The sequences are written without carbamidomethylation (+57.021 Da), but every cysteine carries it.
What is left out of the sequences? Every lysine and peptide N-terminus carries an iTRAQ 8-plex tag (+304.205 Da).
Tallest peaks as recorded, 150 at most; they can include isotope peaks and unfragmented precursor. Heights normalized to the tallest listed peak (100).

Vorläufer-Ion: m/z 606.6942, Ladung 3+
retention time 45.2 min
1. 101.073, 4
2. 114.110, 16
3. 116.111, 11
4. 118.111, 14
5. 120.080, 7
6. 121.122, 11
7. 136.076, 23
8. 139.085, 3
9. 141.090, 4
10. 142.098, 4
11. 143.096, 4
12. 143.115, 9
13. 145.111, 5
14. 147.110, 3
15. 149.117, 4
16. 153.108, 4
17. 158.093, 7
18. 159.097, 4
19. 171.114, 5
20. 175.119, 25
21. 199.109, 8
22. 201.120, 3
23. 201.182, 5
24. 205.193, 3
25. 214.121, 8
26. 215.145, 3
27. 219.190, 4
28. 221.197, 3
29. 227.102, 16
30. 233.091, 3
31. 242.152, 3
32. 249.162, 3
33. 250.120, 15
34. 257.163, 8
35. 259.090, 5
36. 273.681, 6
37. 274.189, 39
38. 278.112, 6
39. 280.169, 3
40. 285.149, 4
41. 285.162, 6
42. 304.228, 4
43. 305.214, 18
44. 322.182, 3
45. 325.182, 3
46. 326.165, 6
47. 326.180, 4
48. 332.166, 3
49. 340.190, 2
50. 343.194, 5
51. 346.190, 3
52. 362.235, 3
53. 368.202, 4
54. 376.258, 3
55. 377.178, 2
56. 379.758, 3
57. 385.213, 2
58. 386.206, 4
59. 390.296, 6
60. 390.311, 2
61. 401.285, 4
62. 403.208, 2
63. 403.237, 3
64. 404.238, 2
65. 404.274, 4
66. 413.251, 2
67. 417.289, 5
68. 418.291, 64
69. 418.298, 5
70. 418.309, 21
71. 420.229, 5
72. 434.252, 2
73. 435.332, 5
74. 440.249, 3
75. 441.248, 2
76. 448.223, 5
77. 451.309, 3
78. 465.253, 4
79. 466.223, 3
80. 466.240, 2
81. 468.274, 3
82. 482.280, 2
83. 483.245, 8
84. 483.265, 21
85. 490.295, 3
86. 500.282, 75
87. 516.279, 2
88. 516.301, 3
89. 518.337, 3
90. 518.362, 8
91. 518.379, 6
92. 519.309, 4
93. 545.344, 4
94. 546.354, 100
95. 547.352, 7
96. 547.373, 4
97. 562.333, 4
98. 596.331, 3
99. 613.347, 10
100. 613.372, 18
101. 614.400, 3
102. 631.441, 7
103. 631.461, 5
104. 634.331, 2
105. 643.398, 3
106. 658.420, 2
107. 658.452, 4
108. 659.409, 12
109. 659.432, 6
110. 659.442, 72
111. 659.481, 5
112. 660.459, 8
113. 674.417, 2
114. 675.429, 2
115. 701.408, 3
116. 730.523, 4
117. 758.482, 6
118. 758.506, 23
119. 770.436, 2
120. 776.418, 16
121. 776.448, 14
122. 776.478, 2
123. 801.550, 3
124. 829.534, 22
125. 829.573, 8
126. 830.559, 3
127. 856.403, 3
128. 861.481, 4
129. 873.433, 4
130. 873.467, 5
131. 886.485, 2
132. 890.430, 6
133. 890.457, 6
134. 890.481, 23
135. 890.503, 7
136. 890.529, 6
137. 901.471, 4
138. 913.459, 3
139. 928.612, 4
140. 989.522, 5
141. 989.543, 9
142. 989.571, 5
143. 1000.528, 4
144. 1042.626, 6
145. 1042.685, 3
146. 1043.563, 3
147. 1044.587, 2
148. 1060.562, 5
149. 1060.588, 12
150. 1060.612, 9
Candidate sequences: {"IQLVAVNYIPEVR": "confident, 99%"}
Error: -6.0 ppm; Bond coverage: 12 of 12; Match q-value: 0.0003; Organism: Felis catus
Peaks accounted for: 175.119 (y1) | 274.189 (y2) | 403.237 (y3) | 500.282 (y4) | 613.372 (y5) | 776.418 (y6) | 890.481 (y7) | 989.543 (y8) | 1060.588 (y9) | 418.298 (b1) | 546.354 (b2) | 659.442 (b3) | 758.506 (b4) | 829.534 (b5) | 928.612 (b6) | 158.093 (y1-NH3) | 257.163 (y2-NH3) | 385.213 (y3-H2O) | 386.206 (y3-NH3) | 482.280 (y4-H2O) | 483.265 (y4-NH3) | 596.331 (y5-NH3) | 873.433 (y7-NH3) | 1043.563 (y9-NH3) | 390.296 (a1) | 518.362 (a2) | 631.441 (a3) | 801.550 (a5) | 171.114 (int. VA) | 199.109 (int. PE-CO) | 214.121 (int. VN) | 227.102 (int. PE) | 242.152 (int. QL) | 250.120 (int. NY-CO) | 278.112 (int. NY) | 448.223 (int. AVNY) | 136.076 (Y immonium) | 305.214 (tag ion) | 114.110 (reporter) | 116.111 (reporter) | 118.111 (reporter) | 121.122 (reporter)

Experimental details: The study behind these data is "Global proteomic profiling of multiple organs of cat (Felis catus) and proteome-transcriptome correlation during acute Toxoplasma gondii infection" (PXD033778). Organism(s): Felis catus. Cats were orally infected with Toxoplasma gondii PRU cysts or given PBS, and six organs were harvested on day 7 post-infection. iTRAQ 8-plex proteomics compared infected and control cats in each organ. Sample conditions: time: 7 days post-infection. The digest was prepared with trypsin. Data were collected on TripleTOF 5600.